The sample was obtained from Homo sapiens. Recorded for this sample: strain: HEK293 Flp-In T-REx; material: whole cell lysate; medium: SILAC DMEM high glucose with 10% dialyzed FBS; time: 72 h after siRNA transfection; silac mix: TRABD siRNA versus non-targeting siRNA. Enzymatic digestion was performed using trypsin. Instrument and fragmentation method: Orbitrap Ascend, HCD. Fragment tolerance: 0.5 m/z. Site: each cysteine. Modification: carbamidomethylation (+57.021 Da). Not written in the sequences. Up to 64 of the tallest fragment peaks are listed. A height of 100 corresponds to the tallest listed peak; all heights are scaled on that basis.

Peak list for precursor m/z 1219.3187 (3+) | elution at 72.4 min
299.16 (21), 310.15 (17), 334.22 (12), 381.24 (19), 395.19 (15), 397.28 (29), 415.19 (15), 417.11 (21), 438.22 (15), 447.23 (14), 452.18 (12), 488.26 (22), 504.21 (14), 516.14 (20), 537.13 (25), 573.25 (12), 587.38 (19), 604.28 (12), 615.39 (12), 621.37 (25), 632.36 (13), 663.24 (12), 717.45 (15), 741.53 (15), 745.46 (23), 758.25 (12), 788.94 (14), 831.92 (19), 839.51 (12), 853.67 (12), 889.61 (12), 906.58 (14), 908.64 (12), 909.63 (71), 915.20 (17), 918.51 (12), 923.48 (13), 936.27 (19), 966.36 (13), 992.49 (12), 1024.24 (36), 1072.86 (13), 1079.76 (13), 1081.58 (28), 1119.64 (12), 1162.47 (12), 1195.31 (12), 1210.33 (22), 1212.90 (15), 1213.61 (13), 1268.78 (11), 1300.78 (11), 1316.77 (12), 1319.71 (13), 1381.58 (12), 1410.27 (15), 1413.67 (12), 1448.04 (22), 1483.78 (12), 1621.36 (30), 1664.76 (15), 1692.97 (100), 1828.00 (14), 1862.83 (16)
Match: LTISPDYAYGATGHPGIIPPHATLVFDVELLK(+8.01)LE
ID confidence: 0.80
Observed mass: 3654.934 Da
Marked peaks: 397.28: y3 +K(+8.01)LE, 966.36: y8, 1212.90: y10 +VF, 1316.77: y25++, 1621.36: y30++, 1664.76: y31++ +S, 415.19: b4, 1024.24: b9, 1081.58: b10 +G, 1828.00: b18, 310.15: b3-H2O